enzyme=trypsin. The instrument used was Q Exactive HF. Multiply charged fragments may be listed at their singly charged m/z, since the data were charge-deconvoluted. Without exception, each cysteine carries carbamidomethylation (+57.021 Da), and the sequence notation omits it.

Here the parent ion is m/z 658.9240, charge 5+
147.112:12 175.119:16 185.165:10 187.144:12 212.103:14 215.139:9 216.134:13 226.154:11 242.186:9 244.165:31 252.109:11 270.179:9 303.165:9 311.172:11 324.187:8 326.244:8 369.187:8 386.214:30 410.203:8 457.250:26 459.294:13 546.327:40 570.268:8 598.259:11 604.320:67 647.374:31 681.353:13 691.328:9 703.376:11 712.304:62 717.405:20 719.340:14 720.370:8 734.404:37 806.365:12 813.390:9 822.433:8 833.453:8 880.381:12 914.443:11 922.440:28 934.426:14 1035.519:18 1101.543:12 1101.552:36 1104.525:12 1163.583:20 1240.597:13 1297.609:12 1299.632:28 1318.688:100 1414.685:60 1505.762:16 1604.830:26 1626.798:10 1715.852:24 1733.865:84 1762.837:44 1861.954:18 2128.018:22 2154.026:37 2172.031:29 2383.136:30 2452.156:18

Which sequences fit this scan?
[-17.0265]-QTFTHNPLLQHNPNHPPNTPNSSSTSSKPK
Posterior probability: 0.99
Alternatives: none close

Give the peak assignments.
y1 at 147.11, int(NP) at 212.10, int(SK) at 216.13, y2-H2O at 226.15, y2 at 244.17, int(HN) at 252.11, int(SSK) at 303.17, y6++ at 324.19, int(PPNT) at 410.20, y4 at 459.29, y5 at 546.33, a5 at 570.27, b5 at 598.26, y6 at 647.37, b6 at 712.30, y7 at 734.40, b14++ at 813.39, b8 at 922.44, b9 at 1035.52, y11-H2O at 1101.55, b10 at 1163.58, b12 at 1414.69, b15 at 1762.84, y20 at 2128.02, b19-H2O at 2154.03, b19 at 2172.03, b21 at 2383.14, b22-H2O at 2452.16